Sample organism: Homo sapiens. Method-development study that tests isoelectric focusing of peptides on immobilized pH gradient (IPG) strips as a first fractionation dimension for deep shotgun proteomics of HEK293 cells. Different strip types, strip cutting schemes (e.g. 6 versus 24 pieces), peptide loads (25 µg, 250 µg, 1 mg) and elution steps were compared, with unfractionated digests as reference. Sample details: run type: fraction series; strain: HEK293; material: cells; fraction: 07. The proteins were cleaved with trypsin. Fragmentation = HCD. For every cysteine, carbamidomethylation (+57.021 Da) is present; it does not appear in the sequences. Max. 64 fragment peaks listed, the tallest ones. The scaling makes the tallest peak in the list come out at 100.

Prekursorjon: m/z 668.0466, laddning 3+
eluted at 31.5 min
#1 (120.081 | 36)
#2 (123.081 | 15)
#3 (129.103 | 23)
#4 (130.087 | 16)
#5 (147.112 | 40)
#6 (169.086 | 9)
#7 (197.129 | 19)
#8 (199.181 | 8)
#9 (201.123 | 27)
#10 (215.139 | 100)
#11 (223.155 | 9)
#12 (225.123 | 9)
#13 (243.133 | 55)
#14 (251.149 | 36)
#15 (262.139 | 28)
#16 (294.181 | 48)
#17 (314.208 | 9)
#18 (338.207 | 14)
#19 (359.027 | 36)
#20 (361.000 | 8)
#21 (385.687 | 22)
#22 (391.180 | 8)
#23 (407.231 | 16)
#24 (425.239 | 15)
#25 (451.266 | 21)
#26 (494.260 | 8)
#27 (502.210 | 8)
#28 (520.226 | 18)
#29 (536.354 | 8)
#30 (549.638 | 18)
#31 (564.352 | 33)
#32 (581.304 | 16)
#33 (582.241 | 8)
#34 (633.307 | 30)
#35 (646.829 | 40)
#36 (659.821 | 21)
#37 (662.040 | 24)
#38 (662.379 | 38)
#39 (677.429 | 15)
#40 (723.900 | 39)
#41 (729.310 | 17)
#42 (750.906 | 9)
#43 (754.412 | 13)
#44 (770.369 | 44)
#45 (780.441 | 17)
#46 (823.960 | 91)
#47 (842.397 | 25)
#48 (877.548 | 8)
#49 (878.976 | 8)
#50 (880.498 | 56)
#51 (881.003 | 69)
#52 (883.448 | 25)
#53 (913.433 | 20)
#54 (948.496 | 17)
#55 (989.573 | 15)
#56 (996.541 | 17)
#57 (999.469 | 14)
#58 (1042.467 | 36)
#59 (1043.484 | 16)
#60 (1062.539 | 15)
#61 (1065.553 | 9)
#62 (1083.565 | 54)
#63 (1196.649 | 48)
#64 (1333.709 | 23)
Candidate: ELISLLHLSLLHLEEDK (99%)
Molecular formula: C91H152N22O28
Cleavages seen: 15 of 16
Organism: Homo sapiens
Annotation:
147.112,y1
262.139,y2
391.180,y3
520.226,y4
633.307,y5
770.369,y6
385.687,y6++
883.448,y7
996.541,y8
1083.565,y9
1196.649,y10
1333.709,y11
723.900,y12++
780.441,y13++
823.960,y14++
549.638,y14+++
880.498,y15++
243.133,b2
129.103,y1-H2O
130.087,y1-NH3
502.210,y4-H2O
1065.553,y9-H2O
225.123,b2-H2O
338.207,b3-H2O
425.239,b4-H2O
215.139,a2
662.040,precursor-H2O+++
201.123,int IS
223.155,int LH-CO
251.149,int LH
314.208,int LIS
451.266,int SLLH
662.379,precursor-H2O+++ 13C
881.003,y15++ 13C